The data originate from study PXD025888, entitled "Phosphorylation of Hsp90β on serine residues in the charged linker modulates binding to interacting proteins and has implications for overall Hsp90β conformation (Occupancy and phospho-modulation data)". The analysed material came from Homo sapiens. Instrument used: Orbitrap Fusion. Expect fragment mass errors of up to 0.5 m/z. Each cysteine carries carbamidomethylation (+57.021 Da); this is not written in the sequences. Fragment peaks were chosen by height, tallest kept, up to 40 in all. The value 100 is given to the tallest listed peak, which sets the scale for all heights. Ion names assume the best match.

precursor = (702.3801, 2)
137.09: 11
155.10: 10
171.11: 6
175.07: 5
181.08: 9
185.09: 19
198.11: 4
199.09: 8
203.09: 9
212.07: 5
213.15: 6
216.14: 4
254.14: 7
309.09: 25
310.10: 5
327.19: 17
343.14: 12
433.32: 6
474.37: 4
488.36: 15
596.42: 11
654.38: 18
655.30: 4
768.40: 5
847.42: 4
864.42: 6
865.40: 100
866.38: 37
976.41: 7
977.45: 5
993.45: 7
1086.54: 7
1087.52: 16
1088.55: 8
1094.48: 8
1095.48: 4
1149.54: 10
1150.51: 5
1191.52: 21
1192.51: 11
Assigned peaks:
y3	343.14
y6	654.38
y7	768.40
y8	865.40
y8(2+)	433.32
y9	993.45
y10	1094.48
y11	1191.52
y11(2+)	596.42
b2	213.15
y2-H2O	254.14
y9-NH3	976.41
y9-H2O(2+)	488.36
y1 or a2	185.09
y6 iso1	655.30
y8 iso1	866.38
y9-NH3 iso1	977.45
y10 iso1	1095.48
y11 iso1	1192.51
Possible peptides:
1. VLPTQPNPVDASR[Label:13C(6)15N(4)]: 99%
Mods: a heavy SILAC label on R13 | Monoisotopic mass: 1402.7444 Da | Explained intensity: 63% | Backbone bonds with an ion: 7 of 12 | Protein: ER membrane protein complex subunit 1 (EMC1, Q8N766) | Protein's organism: Homo sapiens | Precursor neutral mass: 1402.746 Da